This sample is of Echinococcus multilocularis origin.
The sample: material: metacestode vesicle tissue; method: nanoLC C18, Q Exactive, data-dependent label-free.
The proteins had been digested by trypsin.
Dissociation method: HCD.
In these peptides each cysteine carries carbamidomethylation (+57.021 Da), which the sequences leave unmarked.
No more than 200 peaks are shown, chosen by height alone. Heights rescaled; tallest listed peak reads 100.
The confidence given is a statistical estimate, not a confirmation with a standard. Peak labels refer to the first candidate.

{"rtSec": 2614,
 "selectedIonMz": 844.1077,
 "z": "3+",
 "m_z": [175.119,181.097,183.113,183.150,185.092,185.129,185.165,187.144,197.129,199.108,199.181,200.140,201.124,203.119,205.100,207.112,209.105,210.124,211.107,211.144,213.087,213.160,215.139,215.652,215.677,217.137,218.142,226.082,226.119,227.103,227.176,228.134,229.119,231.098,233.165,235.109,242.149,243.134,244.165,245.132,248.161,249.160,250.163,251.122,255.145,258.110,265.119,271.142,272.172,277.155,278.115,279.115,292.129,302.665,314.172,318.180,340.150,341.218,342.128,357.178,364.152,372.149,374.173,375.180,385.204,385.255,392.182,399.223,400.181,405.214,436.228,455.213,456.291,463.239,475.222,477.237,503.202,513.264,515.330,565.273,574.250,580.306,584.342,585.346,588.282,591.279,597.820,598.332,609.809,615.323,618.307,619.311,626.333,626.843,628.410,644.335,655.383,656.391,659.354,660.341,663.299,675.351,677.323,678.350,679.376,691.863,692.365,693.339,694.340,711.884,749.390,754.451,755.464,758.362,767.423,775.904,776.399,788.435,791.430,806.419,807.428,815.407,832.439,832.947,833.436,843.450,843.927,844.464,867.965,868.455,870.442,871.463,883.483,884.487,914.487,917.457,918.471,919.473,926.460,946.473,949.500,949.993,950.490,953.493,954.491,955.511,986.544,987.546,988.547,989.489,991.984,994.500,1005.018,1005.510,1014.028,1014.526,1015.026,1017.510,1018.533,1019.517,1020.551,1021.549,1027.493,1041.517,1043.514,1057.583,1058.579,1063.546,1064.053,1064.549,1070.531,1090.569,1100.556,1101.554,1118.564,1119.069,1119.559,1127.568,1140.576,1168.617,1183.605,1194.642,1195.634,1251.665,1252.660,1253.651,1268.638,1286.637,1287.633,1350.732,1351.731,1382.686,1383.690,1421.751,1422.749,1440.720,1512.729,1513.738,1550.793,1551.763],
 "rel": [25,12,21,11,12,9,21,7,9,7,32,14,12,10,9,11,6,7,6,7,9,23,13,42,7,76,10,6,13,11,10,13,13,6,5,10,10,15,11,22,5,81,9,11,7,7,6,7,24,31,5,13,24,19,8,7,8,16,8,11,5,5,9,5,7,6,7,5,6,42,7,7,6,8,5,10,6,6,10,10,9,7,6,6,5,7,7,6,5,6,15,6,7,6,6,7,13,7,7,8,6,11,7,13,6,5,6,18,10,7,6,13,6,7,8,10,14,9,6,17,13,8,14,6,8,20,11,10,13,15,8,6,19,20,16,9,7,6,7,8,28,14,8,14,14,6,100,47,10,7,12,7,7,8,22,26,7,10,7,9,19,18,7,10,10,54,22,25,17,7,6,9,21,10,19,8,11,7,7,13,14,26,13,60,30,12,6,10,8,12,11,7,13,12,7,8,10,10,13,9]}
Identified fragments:
m/z 175.119: y1 +R
m/z 515.330: y5
m/z 628.410: y6 +L
m/z 788.435: y7 +C
m/z 986.544: y9 +PT
m/z 1057.583: y10 +A
m/z 1194.642: y11 +H
m/z 597.820: y11^2
m/z 1251.665: y12 +G
m/z 626.333: y12^2
m/z 1350.732: y13 +V
m/z 1421.751: y14 +A
m/z 1550.793: y15 +E
m/z 775.904: y15^2
m/z 832.439: y16^2 +I
m/z 867.965: y17^2 +A
m/z 949.500: y18^2 +Y
m/z 1014.028: y19^2 +E
m/z 1063.546: y20^2 +V
m/z 1127.568: y21^2 +Q
m/z 806.419: y22^3 +Y
m/z 277.155: b2 +LY
m/z 405.214: b3 +Q
m/z 1005.018: y19-H2O^2
m/z 1118.564: y21-H2O^2
m/z 615.323: b5-H2O
m/z 249.160: a2
m/z 228.134: internal AVG
m/z 314.172: internal AIE
m/z 341.218: internal GIVA
m/z 357.178: internal QVE
m/z 364.152: internal EYA
m/z 374.173: internal VEY-H2O
m/z 392.182: internal VEY
m/z 477.237: internal EYAI
m/z 250.163: a2 iso1
m/z 375.180: internal VEY-H2O iso1
m/z 776.399: y15^2 iso1
m/z 832.947: y16^2 iso1
m/z 987.546: y9 iso1
m/z 988.547: y9 iso2
m/z 1014.526: y19^2 iso1
m/z 1015.026: y19^2 iso2
m/z 1058.579: y10 iso1
m/z 1064.053: y20^2 iso1
m/z 1064.549: y20^2 iso2
m/z 1119.069: y21-H2O^2 iso1
m/z 1252.660: y12 iso1
m/z 1351.731: y13 iso1
m/z 1422.749: y14 iso1
Peptide: LYQVEYAIEAVGHAPTCLGIVAR, probability 99%
PTMs: only the fixed ones; Chemical formula: C114H180N30O33S; Monoisotopic mass: 2529.3050 Da; Bonds covered: 18 of 22; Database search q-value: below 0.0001; Protein: Proteasome subunit alpha type (EmuJ_000864950, A0A068YCM8); Location: 18-40; Taxon: Echinococcus multilocularis; Precursor neutral mass: 2529.301 Da; Order not shown by the fragments: P15-T16, G19-A22